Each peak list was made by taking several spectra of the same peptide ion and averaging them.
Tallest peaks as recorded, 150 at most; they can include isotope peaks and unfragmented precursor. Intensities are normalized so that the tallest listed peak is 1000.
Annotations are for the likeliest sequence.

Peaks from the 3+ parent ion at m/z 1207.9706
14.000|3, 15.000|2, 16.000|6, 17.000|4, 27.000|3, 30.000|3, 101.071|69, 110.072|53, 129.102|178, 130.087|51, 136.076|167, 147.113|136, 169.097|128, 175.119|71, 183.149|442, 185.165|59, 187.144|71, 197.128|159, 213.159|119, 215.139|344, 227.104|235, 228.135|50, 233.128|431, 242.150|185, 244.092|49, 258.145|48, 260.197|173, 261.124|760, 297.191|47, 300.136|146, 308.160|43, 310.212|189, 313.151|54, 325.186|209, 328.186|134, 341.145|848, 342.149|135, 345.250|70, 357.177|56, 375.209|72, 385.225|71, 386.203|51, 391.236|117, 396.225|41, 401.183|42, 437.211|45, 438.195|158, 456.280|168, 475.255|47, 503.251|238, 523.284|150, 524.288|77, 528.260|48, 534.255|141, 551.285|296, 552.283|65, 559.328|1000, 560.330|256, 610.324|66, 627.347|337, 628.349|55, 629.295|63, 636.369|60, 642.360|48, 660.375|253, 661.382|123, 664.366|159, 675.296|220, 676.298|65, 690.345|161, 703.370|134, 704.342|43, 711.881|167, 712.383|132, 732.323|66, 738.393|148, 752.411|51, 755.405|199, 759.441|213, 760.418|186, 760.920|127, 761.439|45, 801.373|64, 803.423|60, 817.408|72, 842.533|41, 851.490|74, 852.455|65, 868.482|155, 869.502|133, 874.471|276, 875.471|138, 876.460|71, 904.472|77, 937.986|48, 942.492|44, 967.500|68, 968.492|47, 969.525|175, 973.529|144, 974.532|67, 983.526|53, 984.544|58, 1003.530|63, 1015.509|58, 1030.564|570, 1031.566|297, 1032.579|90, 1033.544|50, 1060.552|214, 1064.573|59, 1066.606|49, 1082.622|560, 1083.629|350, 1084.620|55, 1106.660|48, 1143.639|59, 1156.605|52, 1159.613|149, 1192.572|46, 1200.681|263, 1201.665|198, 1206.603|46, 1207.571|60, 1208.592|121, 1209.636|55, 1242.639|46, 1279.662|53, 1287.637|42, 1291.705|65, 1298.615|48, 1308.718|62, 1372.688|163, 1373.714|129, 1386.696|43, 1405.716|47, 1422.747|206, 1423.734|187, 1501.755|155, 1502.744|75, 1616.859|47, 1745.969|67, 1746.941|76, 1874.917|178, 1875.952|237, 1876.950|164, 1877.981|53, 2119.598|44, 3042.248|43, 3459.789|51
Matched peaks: immonium Q = 101.071, y1-H2O = 129.102, y1-NH3 = 130.087, immonium Y = 136.076, y1 = 147.113, a2 = 187.144, b2-H2O = 197.128, b2 = 215.139, int(GIG) = 228.135, y2 = 260.197, int(PAM) = 300.136, b3-H2O = 310.212, int(LN(deam)V) = 328.186, int(LQN(deam)) = 357.177, y3 = 391.236, int(TPAM) = 401.183, b4 = 456.280, int(PYIE) = 503.251, y5 = 559.328, y5 isotope = 560.330, b6-H2O = 610.324, y6-H2O = 642.360, y6 = 660.375, y6 isotope = 661.382, int(PYIEGD) = 675.296, int(PYIEGD) isotope = 676.298, b13-NH3^2+ = 704.342, y7 = 759.441, b8-H2O = 851.490, b8 = 869.502, y8 = 874.471, y8 isotope = 875.471, y8 2nd isotope = 876.460, y18^2+ = 937.986, b9-NH3 = 967.500, b9-NH3 isotope = 968.492, y9 = 973.529, y9 isotope = 974.532, b9 = 984.544, y10 = 1030.564, y10 isotope = 1031.566, y10 2nd isotope = 1032.579, y11 = 1143.639, y12 = 1200.681, y12 isotope = 1201.665, b12-H2O = 1291.705, y15 = 1501.755, y15 isotope = 1502.744, b15-H2O = 1616.859
Likeliest peptide: ITLQN(deam)GKLN(deam)VPEN(deam)PIIPYIEGDGIGVDVTPAMLK 99%
PTMs: deamidation on N5, deamidation on N9 and deamidation on N13
Molecular formula: C163H265N37O53S
Calculated mass: 3620.8899 Da
Matched intensity: 39%
From protein: Isocitrate dehydrogenase [NADP] (icd, P08200)
Protein positions: 14-47
Protein's organism: Escherichia coli
Residues whose order the peaks leave open: I1-T2, L3-Q4, N5-L8, V10-I16, P17-I19, E20-D22, P30-A31

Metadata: The sample comes from Escherichia coli. Fragmentation technique: HCD.